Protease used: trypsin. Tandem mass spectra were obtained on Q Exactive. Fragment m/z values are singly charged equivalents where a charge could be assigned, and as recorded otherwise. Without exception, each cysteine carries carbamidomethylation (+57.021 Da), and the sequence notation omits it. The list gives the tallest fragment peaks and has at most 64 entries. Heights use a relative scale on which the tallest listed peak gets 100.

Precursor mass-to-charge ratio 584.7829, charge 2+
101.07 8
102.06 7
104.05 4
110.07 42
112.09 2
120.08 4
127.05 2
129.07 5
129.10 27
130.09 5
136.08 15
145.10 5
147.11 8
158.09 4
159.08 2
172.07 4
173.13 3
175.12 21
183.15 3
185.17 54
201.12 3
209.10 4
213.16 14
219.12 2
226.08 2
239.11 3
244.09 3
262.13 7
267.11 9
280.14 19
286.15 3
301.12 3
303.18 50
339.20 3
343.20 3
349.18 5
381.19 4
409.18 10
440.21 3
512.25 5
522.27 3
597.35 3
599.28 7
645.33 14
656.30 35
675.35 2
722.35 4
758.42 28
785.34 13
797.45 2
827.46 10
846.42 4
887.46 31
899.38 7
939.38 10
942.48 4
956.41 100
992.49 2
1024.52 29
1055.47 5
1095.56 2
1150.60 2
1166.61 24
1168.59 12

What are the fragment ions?
102.06 → imm E
112.09 → imm R-NH3
136.08 → imm Y
158.09 → y1-NH3
172.07 → int(GN)
175.12 → y1
185.17 → a2
213.16 → b2
226.08 → int(NE-H2O)
244.09 → int(NE)
301.12 → int(GNE)
349.18 → y3
512.25 → y4
599.28 → y5
656.30 → y6
785.34 → y7
899.38 → y8
939.38 → y9-NH3
956.41 → y9
1055.47 → y10

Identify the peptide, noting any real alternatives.
LVGNEGSYSSR (99%)

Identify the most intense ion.
The identity of the m/z 956.41 peak is y9: the last 9 residues (GNEGSYSSR), charge 1+.

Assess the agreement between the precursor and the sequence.
Calculated m/z 584.7833 implies an error of -0.7 ppm.